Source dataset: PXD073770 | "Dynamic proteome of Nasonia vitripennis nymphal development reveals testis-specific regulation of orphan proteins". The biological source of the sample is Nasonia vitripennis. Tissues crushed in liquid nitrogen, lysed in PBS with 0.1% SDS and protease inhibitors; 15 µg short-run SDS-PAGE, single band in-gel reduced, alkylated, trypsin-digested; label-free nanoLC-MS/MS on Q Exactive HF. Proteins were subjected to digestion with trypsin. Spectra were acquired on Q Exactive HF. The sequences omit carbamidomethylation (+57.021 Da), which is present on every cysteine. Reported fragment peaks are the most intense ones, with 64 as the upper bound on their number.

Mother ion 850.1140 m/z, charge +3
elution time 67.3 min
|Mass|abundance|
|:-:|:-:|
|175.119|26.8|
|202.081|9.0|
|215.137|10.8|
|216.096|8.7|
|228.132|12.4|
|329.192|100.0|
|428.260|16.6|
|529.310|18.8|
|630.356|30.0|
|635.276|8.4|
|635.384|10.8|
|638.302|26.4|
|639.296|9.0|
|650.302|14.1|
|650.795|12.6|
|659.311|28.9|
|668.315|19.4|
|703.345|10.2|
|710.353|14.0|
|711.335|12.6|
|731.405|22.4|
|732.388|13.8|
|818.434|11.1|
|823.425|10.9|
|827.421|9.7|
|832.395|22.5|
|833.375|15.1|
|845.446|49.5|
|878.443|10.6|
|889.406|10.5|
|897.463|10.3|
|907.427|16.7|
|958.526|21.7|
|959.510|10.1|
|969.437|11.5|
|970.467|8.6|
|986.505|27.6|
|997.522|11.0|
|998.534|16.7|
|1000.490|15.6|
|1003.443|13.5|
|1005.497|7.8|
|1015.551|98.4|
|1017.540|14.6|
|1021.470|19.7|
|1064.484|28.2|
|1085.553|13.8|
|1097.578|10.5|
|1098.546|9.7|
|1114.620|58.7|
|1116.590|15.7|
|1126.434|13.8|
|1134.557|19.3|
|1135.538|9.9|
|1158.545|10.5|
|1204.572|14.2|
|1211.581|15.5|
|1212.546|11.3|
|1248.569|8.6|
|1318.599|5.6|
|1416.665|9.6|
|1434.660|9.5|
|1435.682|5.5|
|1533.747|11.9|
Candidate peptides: {"ENGAEGHIVNINSVVGLNTTTVPGR": "90%"}
Molecular formula: C107H178N34O38
Error: +6.3 ppm
Share of listed intensity explained: 54%
Protein's organism: Nasonia vitripennis
Peak identities: 175.119 [y1]; 329.192 [y3]; 428.260 [y4]; 529.310 [y5]; 630.356 [y6]; 731.405 [y7]; 845.446 [y8]; 958.526 [y9]; 1015.551 [y10]; 1114.620 [y11]; 907.427 [b9]; 1021.470 [b10]; 1134.557 [b11]; 668.315 [b13^2]; 1533.747 [b15]; 998.534 [y10-17]; 1097.578 [y11-17]; 889.406 [b9-18]; 1318.599 [b13-17]; 659.311 [b13-18^2]; 216.096 [a2]; 202.081 [int. NS]; 228.132 [int. NI]